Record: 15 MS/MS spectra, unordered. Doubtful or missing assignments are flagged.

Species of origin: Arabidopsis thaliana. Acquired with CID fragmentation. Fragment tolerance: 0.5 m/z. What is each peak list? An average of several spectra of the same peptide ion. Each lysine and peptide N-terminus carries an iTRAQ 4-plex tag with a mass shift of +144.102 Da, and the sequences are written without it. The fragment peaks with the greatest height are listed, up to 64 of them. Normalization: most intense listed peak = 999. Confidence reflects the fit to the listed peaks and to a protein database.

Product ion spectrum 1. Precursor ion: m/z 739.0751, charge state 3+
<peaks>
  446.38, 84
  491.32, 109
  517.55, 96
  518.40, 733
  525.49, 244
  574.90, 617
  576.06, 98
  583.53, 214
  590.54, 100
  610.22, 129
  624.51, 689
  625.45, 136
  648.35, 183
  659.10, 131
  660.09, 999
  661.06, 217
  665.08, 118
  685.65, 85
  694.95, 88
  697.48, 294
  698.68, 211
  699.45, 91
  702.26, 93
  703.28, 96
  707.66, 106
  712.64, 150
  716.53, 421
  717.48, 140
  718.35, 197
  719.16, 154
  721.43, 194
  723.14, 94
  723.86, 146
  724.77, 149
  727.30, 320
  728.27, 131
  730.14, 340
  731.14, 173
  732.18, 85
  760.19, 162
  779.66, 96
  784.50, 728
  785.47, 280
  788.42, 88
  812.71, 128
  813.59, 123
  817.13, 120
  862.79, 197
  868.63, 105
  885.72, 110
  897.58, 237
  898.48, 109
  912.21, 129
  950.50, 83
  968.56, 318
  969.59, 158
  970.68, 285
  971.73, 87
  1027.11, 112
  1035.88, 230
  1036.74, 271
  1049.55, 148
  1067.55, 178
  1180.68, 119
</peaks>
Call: MGLSDKDIVALSGGHTLGR
Match confidence: 0.99
Stretches of unproven order: G2-D5, K6-D7, H15-R19
Peak labels: 583.53: y5+; 697.48: y7+; 784.50: y8+; 897.58: y9+; 968.56: y10+; 1180.68: y12+; 970.68: y18++; 648.35: b5+; 518.40: b7++; 574.90: b8++; 624.51: b9++; 660.09: b10++; 716.53: b11++; 760.19: b12++; 788.42: b13++; 817.13: b14++; 446.38: y4+ or b3+; 885.72: y16++ or b15++; 785.47: y8+ iso1; 898.48: y9+ iso1; 969.59: y10+ iso1

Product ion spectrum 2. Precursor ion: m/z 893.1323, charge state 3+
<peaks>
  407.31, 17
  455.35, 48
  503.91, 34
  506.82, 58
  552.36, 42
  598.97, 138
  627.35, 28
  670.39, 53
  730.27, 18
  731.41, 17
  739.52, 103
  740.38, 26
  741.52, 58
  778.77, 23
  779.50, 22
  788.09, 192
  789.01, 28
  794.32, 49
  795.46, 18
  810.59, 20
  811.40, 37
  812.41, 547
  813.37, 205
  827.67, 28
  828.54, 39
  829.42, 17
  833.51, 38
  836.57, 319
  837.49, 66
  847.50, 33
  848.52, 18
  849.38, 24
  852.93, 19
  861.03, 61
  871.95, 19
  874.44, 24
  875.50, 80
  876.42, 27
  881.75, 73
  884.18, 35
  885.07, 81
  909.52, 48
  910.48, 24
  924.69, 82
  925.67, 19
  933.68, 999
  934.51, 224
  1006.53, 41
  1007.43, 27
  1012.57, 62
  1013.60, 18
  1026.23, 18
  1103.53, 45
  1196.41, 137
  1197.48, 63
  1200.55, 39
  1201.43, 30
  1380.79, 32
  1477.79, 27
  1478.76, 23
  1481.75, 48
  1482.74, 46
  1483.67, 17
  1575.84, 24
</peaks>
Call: AAPQDNAPPPPPPSPSPSPSPQGAK
Match confidence: 0.99
Stretches of unproven order: A1-A2, P3-A7, P13-S14, P15-S16, P17-S18, P19-K25
Peak labels: 828.54: y7+; 1012.57: y9+; 506.82: y9++; 598.97: y11++; 1380.79: y13+; 1477.79: y14+; 739.52: y14++; 788.09: y15++; 836.57: y16++; 885.07: y17++; 933.68: y18++; 1196.41: y23++; 812.41: b7+; 909.52: b8+; 1006.53: b9+; 1103.53: b10+; 1200.55: b11+; 1481.75: b14+; 833.51: b16++; 924.69: y18-H2O++; 794.32: b7-H2O+; 795.46: b7-H2O+ iso1; 813.37: b7+ iso1; 829.42: y7+ iso1; 910.48: b8+ iso1; 1007.43: b9+ iso1; 1013.60: y9+ iso1; 1201.43: b11+ iso1; 1478.76: y14+ iso1; 1482.74: b14+ iso1

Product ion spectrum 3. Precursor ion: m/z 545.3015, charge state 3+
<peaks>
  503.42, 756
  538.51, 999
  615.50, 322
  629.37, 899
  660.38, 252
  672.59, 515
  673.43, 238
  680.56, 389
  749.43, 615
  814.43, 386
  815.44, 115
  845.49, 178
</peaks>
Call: LVYSAAANASHNK
Match confidence: 0.90
Stretches of unproven order: L1-A6, N8-A9, S10-H11
Peak labels: 629.37: y4+; 814.43: y6+; 749.43: b6+; 503.42: b9++; 615.50: b11++; 672.59: b12++; 660.38: b5-H2O+; 815.44: y6+ iso1

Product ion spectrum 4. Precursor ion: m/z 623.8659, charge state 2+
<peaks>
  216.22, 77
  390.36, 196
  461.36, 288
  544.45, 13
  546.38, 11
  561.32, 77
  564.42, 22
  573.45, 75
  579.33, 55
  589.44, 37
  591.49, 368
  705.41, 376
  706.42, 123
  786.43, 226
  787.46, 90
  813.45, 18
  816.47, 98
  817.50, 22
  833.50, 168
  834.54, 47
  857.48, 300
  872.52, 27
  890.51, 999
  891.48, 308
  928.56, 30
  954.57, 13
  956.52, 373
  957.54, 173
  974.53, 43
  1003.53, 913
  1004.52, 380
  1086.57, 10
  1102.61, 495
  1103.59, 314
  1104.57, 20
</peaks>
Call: VIGQDEAVK
Match confidence: 0.99
Stretches of unproven order: D5-E6
Peak labels: 390.36: y2+; 461.36: y3+; 705.41: y5+; 833.50: y6+; 890.51: y7+; 1003.53: y8+; 786.43: b6+; 857.48: b7+; 956.52: b8+; 573.45: y4-NH3+; 816.47: y6-NH3+; 872.52: y7-H2O+; 216.22: a1+; 928.56: a8+; 706.42: y5+ iso1; 787.46: b6+ iso1; 817.50: y6-NH3+ iso1; 834.54: y6+ iso1; 891.48: y7+ iso1; 957.54: b8+ iso1; 1004.52: y8+ iso1

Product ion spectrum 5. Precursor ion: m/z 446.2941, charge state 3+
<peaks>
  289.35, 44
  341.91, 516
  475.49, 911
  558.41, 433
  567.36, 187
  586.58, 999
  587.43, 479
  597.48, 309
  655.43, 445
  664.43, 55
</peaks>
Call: AKPPPIGPK
Match confidence: 0.90
Stretches of unproven order: A1-P4, I6-G7, P8-K9
Peak labels: 558.41: y4+; 655.43: y5+; 341.91: b4++; 475.49: b7++; 567.36: b3-H2O+; 664.43: b4-H2O+

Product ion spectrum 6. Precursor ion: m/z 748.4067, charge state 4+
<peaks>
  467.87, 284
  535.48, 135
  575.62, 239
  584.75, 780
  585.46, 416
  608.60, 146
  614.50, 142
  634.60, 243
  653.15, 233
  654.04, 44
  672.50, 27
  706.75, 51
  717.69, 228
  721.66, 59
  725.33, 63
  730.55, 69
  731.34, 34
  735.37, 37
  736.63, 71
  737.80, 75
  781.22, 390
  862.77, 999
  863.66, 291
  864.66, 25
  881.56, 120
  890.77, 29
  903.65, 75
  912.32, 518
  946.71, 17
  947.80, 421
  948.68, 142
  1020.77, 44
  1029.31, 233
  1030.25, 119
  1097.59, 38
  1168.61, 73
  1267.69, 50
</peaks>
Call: EKSETAYAVYQQHLSNRPVNVLR
Match confidence: 0.90
Stretches of unproven order: E1-A6, H13-R23
Peak labels: 653.15: y11++; 781.22: y13++; 862.77: y14++; 947.80: y16++; 1029.31: y17++; 467.87: b6++; 1097.59: b7+; 1168.61: b8+; 1267.69: b9+; 634.60: b9++; 584.75: b8++ or y10++; 608.60: y15+++ or b13+++; 912.32: y15++ or b13++

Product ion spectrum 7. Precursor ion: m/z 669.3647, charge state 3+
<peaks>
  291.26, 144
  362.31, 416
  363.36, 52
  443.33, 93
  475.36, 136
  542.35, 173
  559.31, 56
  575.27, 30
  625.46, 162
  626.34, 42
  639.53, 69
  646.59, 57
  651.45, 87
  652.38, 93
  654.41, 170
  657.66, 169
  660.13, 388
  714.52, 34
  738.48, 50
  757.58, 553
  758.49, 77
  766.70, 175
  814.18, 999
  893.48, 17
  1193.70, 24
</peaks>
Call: LNAVQSPFQDAESIAK
Match confidence: 0.90
Stretches of unproven order: L1-A3, Q5-S6, P7-S13
Peak labels: 291.26: y1+; 362.31: y2+; 475.36: y3+; 625.46: y10++; 443.33: b3+; 542.35: b4+; 766.70: b13++; 660.13: y11-H2O++; 652.38: b5-H2O+; 814.18: b14-H2O++; 757.58: b13-H2O++ or b6+; 363.36: y2+ iso1

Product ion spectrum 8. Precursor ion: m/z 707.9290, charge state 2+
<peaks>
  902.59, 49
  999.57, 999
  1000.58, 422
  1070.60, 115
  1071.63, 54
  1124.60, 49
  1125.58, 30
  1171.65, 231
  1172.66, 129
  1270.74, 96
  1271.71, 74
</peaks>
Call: VTAPAGELQLK
Match confidence: 0.99
Stretches of unproven order: A5-L10
Peak labels: 902.59: y7+; 999.57: y8+; 1070.60: y9+; 1171.65: y10+; 1124.60: b10+; 1000.58: y8+ iso1; 1071.63: y9+ iso1; 1125.58: b10+ iso1; 1172.66: y10+ iso1

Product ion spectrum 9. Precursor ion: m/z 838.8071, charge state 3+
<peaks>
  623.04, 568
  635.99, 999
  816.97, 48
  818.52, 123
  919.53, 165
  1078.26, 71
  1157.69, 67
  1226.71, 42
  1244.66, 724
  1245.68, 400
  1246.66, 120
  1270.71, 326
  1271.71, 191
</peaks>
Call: KFETLSYLPDLTDVELAK
Match confidence: 0.60
Not ruled out: none of these [0.40]
Peak labels: 818.52: y6+; 919.53: y7+; 1244.66: y10+; 623.04: y10++; 1157.69: b7+; 1270.71: b8+; 635.99: b8++; 1226.71: y10-H2O+; 1245.68: y10+ iso1; 1271.71: b8+ iso1

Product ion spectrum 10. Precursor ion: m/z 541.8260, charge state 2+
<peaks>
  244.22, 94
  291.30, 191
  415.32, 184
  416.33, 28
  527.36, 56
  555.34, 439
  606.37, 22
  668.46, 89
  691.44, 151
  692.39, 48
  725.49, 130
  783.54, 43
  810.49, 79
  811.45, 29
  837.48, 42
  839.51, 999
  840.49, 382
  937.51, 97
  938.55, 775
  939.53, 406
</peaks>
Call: VGGGIYTK
Match confidence: 0.99
Stretches of unproven order: none
Peak labels: 291.30: y1+; 555.34: y3+; 668.46: y4+; 725.49: y5+; 839.51: y7+; 244.22: b1+; 415.32: b4+; 691.44: b6+; 416.33: b4+ iso1; 692.39: b6+ iso1; 840.49: y7+ iso1

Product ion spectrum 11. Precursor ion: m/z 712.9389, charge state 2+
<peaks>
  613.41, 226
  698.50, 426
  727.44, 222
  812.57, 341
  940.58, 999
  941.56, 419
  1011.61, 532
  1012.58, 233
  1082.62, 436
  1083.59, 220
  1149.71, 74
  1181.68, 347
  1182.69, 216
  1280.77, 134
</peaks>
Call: VVAAGANPVLITR
Match confidence: 0.99
Stretches of unproven order: G5-A6, P8-I11, T12-R13
Peak labels: 698.50: y6+; 812.57: y7+; 940.58: y9+; 1011.61: y10+; 1082.62: y11+; 1181.68: y12+; 613.41: b6+; 727.44: b7+; 1149.71: b11+; 941.56: y9+ iso1; 1012.58: y10+ iso1; 1083.59: y11+ iso1; 1182.69: y12+ iso1

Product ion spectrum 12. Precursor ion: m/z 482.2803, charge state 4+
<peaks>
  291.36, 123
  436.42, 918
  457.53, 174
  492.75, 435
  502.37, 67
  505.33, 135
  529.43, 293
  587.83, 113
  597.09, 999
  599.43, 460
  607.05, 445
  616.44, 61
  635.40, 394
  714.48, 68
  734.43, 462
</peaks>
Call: FPDMVHALKPNPK
Match confidence: 0.99
Stretches of unproven order: F1-M4, L8-K9, N11-P12
Peak labels: 291.36: y1+; 502.37: y3+; 599.43: y4+; 492.75: y6++; 597.09: y8++; 635.40: b4+; 734.43: b5+; 436.42: b6++

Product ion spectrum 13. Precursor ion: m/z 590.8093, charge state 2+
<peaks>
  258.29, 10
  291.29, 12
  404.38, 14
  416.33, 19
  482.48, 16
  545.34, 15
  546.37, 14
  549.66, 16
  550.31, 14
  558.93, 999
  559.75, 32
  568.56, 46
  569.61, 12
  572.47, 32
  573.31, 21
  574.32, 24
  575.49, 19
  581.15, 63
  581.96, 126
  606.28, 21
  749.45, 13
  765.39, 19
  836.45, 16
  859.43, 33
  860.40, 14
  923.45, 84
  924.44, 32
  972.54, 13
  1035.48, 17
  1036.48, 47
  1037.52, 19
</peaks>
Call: ISSGM[+15.9949]EGIAR
Match confidence: 0.90
Stretches of unproven order: S2-E6, G7-R10
Peak labels: 416.33: y4+; 923.45: y9+; 765.39: b6+; 581.96: p-H2O++; 924.44: y9+ iso1

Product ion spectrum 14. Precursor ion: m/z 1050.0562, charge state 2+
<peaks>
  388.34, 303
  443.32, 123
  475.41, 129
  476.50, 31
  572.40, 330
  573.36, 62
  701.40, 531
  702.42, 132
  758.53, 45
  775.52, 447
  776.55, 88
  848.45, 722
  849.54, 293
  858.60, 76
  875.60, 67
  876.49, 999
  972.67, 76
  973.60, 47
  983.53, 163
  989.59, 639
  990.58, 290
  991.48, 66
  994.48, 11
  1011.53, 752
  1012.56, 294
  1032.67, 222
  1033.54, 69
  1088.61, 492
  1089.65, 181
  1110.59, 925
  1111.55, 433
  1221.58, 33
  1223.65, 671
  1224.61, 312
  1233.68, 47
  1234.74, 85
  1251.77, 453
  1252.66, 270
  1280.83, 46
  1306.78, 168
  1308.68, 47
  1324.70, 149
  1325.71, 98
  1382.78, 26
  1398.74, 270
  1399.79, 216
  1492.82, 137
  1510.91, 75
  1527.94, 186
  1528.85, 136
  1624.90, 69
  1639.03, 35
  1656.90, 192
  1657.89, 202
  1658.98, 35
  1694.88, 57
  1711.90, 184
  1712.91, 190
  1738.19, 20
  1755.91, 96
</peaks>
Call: AQVEEFYVITWNSPK
Match confidence: 0.99
Stretches of unproven order: A1-Q2, W11-N12, P14-K15
Peak labels: 388.34: y2+; 475.41: y3+; 775.52: y5+; 876.49: y6+; 989.59: y7+; 1088.61: y8+; 1251.77: y9+; 1398.74: y10+; 1527.94: y11+; 1656.90: y12+; 1755.91: y13+; 443.32: b3+; 572.40: b4+; 701.40: b5+; 848.45: b6+; 1011.53: b7+; 1110.59: b8+; 1223.65: b9+; 1324.70: b10+; 1624.90: b12+; 1711.90: b13+; 758.53: y5-NH3+; 858.60: y6-H2O+; 972.67: y7-NH3+; 1233.68: y9-H2O+; 1234.74: y9-NH3+; 994.48: b7-NH3+; 1306.78: b10-H2O+; 1492.82: b11-H2O+; 1694.88: b13-NH3+; 983.53: a7+; 476.50: y3+ iso1; 573.36: b4+ iso1; 702.42: b5+ iso1; 776.55: y5+ iso1; 849.54: b6+ iso1; 973.60: y7-NH3+ iso1; 990.58: y7+ iso1; 1012.56: b7+ iso1; 1089.65: y8+ iso1; 1111.55: b8+ iso1; 1224.61: b9+ iso1; 1252.66: y9+ iso1; 1325.71: b10+ iso1; 1399.79: y10+ iso1; 1528.85: y11+ iso1; 1657.89: y12+ iso1; 1712.91: b13+ iso1

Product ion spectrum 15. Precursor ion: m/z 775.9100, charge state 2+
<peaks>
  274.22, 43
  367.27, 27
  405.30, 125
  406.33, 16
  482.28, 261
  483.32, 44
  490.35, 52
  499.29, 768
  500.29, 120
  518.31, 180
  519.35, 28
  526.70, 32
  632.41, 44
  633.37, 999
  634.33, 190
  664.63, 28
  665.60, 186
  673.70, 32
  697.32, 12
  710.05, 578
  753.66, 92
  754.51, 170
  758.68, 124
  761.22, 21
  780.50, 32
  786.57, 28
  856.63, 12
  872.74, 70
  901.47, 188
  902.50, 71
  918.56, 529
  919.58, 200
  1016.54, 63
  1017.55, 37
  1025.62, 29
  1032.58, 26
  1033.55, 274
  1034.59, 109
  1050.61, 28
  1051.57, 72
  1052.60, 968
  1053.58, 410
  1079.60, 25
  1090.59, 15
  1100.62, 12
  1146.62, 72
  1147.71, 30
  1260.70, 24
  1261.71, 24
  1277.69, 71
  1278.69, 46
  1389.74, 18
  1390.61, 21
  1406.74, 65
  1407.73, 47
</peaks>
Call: EMIDFKPPTAN
Match confidence: 0.99
Stretches of unproven order: P7-A10
Peak labels: 499.29: y5+; 918.56: y7+; 1033.55: y8+; 1146.62: y9+; 1277.69: y10+; 274.22: b1+; 405.30: b2+; 518.31: b3+; 633.37: b4+; 780.50: b5+; 1052.60: b6+; 710.05: b10++; 482.28: y5-NH3+; 754.51: y6-NH3+; 901.47: y7-NH3+; 1016.54: y8-NH3+; 1260.70: y10-NH3+; 665.60: b9-H2O++; 490.35: a3+; 406.33: b2+ iso1; 483.32: y5-NH3+ iso1; 519.35: b3+ iso1; 634.33: b4+ iso1; 902.50: y7-NH3+ iso1; 919.58: y7+ iso1; 1017.55: y8-NH3+ iso1; 1053.58: b6+ iso1; 1147.71: y9+ iso1; 1261.71: y10-NH3+ iso1; 1278.69: y10+ iso1